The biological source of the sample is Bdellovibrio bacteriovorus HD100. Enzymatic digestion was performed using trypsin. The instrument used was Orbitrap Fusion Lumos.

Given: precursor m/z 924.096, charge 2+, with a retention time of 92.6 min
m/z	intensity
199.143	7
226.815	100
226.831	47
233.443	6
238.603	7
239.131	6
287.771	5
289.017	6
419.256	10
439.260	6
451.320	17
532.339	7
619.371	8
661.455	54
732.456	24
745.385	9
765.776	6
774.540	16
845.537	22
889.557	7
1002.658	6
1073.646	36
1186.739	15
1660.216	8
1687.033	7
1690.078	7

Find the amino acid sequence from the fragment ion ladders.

The precursor, m/z 924.096 with charge state 2+, has neutral mass 1846.177 Da.

y ions, from the C-terminus, starting at water plus a proton (19.018):
y1 451.320: +432.302 = K(+304.21)
y3 661.455: +210.135 = tentatively L/I + P, order unknown
y4 774.540: +113.085 = L/I
y5 889.557: +115.017 = D
y6 1002.658: +113.101 = L/I
Remaining mass between the last y ion and MH+: 844.53 = a stretch of undetermined residues

b-ion series, N-terminus onward, starting at 1.007 (a proton):
b1 419.256: +418.249 = N with the terminal +304.21
b2 532.339: +113.083 = L/I
b3 619.371: +87.032 = S
b4 732.456: +113.085 = L/I
b5 845.537: +113.081 = L/I
b7 1073.646: +228.109 = tentatively D + L/I, or E + V, or M + P, order unknown
b8 1186.739: +113.093 = L/I
Remaining mass between the last b ion and MH+ - H2O: 642.44 = a stretch of undetermined residues

Result: (tmtpro)-NLSLLLDL{210.135}K(tmtpro), incomplete where a mass is shown. L stands for leucine or isoleucine, which have the same mass.

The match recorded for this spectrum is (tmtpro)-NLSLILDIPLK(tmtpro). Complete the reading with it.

PL accounts for the 210.135 gap (calc. 210.137).
The whole peptide comes to 1846.179 Da, against 1846.177 measured.

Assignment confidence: 0.99
Marked peaks: 451.320 [y1], 661.455 [y3], 774.540 [y4], 889.557 [y5], 1002.658 [y6], 419.256 [b1], 532.339 [b2], 619.371 [b3], 732.456 [b4], 845.537 [b5], 1073.646 [b7], 1186.739 [b8]